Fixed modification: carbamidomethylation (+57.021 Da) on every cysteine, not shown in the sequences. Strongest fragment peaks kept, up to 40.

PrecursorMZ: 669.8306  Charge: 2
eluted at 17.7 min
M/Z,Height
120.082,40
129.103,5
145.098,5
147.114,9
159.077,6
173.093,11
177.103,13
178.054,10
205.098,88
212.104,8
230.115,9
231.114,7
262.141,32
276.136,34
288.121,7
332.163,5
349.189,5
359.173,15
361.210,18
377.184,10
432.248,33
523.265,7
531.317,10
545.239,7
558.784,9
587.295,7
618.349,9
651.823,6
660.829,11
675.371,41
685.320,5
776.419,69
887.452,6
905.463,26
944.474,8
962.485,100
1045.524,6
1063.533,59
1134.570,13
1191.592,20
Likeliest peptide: FGATGETGSVAVDK
Assignment confidence: secure
Other possibilities: nothing close
Error: +0.3 ppm
Matched intensity: 96%
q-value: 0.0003
Protein match: S-layer protein (KsCSTR_09970, A0A6G7GLF5)
Location: 503-516
Species: Kuenenia stuttgartiensis
Measured neutral mass: 1337.647 Da
Peptide ends: one end was not made by the enzyme
Order not fixed by the main ion series: none
Identified fragments: imm. F 120.082 | y1-H2O 129.103 | int(AT-CO) 145.098 | y1 147.114 | int(TG) 159.077 | int(AT) 173.093 | a2 177.103 | b2 205.098 | int(GAT-H2O) 212.104 | int(GAT) 230.115 | y2 262.141 | b3 276.136 | int(TGE) 288.121 | a4 349.189 | b4-H2O 359.173 | y3 361.210 | b4 377.184 | y4 432.248 | y11-H2O++ 523.265 | y5 531.317 | b6-H2O 545.239 | y12-H2O++ 558.784 | y13-H2O++ 587.295 | y6 618.349 | parent-H2O++ 660.829 | y7 675.371 | y8 776.419 | y9-H2O 887.452 | y9 905.463 | y10-H2O 944.474 | y10 962.485 | y11-H2O 1045.524 | y11 1063.533 | y12 1134.570 | y13 1191.592

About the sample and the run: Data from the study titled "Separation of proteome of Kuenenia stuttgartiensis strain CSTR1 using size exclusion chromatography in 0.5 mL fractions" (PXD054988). organism=Candidatus Kuenenia stuttgartensis. Sample conditions: run type: fraction series; strain: CSTR1; material: cell extract; extract: size exclusion fraction F4 (0.5 mL); fraction: F4. Proteolytic enzyme: trypsin. Setup: Orbitrap Fusion, HCD.